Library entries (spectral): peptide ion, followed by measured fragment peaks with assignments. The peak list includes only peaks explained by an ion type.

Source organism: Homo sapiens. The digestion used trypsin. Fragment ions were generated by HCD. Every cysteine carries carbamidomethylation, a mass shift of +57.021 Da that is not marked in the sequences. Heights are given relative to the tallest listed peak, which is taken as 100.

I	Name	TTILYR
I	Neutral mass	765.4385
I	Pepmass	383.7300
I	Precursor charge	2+
#Mass	Int.	Ion
136.077	11	imm Y
157.110	1	y1-H2O
158.094	4	y1-NH3
175.110	27	a2
175.122	30	y1
185.095	8	b2-H2O
187.147	10	internal TI-CO
197.130	2	internal TI-H2O
203.106	20	b2
215.142	3	internal TI
282.683	2	y4^2+
298.180	4	b3-H2O
321.161	11	y2-NH3
338.187	21	y2
434.243	9	y3-NH3
451.273	67	y3
564.360	100	y4
647.403	3	y5-H2O
665.406	18	y5
Conf.: almost certain, 99%

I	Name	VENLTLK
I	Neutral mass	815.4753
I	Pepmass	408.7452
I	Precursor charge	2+
#Mass	Int.	Ion
129.102	17	y1-H2O
130.086	11	y1-NH3
147.113	24	y1
187.145	9	internal LT-CO
197.129	3	internal LT-H2O
200.140	8	internal NL-CO
201.123	86	a2
211.107	2	b2-H2O
215.139	3	internal LT
226.081	2	internal EN-H2O
228.134	16	internal NL
229.118	27	b2
244.093	11	internal EN
260.197	25	y2
311.171	32	internal NLT-H2O
329.183	14	internal NLT
339.166	4	internal ENL-H2O
343.161	4	b3
357.178	3	internal ENL
361.244	33	y3
458.223	7	internal ENLT
474.330	14	y4
570.360	7	y5-H2O
571.351	12	y5-NH3
588.371	94	y5
699.406	28	y6-H2O
717.414	100	y6
Conf.: almost certain, 99%